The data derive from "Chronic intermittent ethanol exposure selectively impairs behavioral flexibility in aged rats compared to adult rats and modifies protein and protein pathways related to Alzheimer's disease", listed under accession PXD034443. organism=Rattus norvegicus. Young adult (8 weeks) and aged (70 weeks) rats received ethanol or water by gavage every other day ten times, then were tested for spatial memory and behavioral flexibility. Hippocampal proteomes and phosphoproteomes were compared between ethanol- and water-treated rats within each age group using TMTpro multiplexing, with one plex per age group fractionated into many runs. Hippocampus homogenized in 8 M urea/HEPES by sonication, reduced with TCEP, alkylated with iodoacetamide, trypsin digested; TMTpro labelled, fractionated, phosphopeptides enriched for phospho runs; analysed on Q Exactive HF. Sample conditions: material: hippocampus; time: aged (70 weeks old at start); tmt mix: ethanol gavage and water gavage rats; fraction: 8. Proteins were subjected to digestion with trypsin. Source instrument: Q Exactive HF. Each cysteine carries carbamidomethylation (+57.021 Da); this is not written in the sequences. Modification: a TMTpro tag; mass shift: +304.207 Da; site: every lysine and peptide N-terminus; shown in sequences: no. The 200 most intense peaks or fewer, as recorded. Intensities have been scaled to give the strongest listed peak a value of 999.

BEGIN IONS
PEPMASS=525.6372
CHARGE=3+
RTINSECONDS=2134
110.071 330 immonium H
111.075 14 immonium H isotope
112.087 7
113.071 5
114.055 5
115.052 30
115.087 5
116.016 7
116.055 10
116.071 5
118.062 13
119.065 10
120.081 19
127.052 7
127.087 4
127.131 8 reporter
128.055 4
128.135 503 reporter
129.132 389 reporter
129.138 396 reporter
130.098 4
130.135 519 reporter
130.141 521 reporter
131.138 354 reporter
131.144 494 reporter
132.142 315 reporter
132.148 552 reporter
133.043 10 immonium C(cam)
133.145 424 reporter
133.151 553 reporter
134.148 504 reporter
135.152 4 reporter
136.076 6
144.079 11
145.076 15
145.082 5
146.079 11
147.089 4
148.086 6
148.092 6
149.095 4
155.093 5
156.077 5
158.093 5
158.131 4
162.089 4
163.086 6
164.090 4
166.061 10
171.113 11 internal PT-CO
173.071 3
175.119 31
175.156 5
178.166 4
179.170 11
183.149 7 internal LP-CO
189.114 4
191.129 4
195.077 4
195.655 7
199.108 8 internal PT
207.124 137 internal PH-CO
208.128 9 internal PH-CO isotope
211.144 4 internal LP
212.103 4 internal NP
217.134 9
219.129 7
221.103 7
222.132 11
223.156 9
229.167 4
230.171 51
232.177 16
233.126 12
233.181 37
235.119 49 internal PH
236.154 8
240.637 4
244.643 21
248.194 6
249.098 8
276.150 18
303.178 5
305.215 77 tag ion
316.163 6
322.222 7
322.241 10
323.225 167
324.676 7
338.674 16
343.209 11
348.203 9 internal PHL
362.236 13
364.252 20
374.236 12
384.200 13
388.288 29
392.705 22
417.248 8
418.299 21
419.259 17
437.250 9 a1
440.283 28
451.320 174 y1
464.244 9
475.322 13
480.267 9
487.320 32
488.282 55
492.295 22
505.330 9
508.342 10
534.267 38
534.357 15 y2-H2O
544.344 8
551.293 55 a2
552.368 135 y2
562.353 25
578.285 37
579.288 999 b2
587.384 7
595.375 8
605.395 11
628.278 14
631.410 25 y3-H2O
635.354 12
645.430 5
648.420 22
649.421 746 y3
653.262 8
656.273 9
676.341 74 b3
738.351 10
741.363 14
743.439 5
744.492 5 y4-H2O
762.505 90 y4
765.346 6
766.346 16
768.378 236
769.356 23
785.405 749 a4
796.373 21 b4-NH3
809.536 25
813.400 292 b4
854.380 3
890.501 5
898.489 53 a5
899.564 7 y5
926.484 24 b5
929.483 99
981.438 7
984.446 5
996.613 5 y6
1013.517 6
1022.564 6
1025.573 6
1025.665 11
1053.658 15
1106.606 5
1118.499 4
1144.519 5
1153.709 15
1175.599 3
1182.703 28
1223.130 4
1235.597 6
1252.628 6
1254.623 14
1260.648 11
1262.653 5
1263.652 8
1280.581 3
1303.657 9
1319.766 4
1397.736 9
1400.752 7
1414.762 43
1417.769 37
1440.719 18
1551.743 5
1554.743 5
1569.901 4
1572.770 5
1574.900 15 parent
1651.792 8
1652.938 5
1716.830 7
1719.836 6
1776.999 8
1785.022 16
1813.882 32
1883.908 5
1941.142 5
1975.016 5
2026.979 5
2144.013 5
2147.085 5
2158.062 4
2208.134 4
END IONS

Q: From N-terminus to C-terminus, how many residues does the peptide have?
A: Peptide length = 8 residues.

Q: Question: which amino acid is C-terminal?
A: K, lysine.

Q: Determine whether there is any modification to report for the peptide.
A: No, none to report.

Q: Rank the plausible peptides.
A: CNPHLPTK
Match confidence: almost certain

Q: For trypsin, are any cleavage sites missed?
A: No.

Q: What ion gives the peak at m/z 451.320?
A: m/z 451.320, ion y1, the last residue (K), charge 1+.